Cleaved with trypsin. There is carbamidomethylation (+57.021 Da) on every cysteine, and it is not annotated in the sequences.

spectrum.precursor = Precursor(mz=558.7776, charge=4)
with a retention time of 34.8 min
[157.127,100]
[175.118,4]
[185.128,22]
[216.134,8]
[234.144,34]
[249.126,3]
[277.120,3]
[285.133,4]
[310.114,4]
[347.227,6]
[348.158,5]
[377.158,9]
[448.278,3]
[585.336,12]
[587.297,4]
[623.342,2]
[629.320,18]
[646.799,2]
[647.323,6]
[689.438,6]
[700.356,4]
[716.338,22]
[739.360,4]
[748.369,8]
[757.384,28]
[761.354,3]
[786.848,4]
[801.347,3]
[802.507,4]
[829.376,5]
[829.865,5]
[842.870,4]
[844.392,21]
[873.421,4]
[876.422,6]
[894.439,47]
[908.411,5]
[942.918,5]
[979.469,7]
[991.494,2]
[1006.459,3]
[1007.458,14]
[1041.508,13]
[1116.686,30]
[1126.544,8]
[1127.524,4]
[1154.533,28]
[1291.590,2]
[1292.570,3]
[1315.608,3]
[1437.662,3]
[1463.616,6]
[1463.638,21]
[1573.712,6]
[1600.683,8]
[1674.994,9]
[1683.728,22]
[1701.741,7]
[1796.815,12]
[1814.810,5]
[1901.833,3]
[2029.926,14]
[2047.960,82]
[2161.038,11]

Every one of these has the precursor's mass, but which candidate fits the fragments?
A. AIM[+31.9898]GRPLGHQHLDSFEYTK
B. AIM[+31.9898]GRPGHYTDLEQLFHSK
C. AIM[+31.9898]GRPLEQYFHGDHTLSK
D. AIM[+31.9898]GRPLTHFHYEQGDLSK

Choice C (AIM[+31.9898]GRPLEQYFHGDHTLSK).

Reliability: 90%
Fragment annotation: y17 (2047.960) | y8 (894.439) | y2 (234.144) | y7 (757.384) | b2 (185.128) | y17-H2O (2029.926) | y9 (1041.508) | y5 (585.336) | y18 (2161.038) | M[+31.9898]GR internal (377.158) | y2-H2O (216.134) | y8-H2O (876.422) | y3 (347.227) | b3 (348.158) | HGD internal (310.114) | FH internal (285.133) | y7-H2O (739.360) | y6 (700.356) | b10-H2O 2+ (587.297) | y4 (448.278) | IM[+31.9898]-CO internal (249.126) | IM[+31.9898] internal (277.120) | y11-NH3 (1315.608)